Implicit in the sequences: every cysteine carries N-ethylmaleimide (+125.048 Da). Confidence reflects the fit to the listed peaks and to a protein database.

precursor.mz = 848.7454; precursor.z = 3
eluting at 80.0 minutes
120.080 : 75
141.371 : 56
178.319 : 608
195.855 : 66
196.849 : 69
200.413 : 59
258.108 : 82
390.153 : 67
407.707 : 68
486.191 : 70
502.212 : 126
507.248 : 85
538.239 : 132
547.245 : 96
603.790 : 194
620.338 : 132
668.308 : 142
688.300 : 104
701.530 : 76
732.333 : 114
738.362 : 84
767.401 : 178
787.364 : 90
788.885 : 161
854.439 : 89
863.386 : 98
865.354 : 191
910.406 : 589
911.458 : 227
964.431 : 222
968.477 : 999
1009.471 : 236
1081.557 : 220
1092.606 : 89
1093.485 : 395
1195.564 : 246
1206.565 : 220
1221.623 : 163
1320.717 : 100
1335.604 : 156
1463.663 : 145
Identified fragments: {"507.248": "y5", "620.338": "y6", "767.401": "y7", "854.439": "y8", "911.458": "y9", "968.477": "y10", "1081.557": "y11", "863.386": "b7", "964.431": "b8", "1093.485": "b9", "547.245": "b9^2", "1206.565": "b10", "603.790": "b10^2", "1335.604": "b11", "668.308": "b11^2", "1463.663": "b12", "732.333": "b12^2", "788.885": "b13^2", "538.239": "b9-H2O^2", "258.108": "internal EQ", "120.080": "imm(F)"}
Proposed peptides: {"RSLEEM(ox)TTEIEQLGGSFLASSSR": "secure, 99%"}
Monoisotopic mass: 2543.2173 Da
Cleavages seen: 12 of 22
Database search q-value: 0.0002
Protein's organism: Rhodotorula toruloides

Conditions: Species in the dataset: Yarrowia lipolytica and Rhodotorula toruloides. Sample details: strain: IFO0880; material: cells; method: label-free data-dependent acquisition, Orbitrap Fusion Lumos. The digesting enzyme was trypsin. Fragmentation technique: HCD.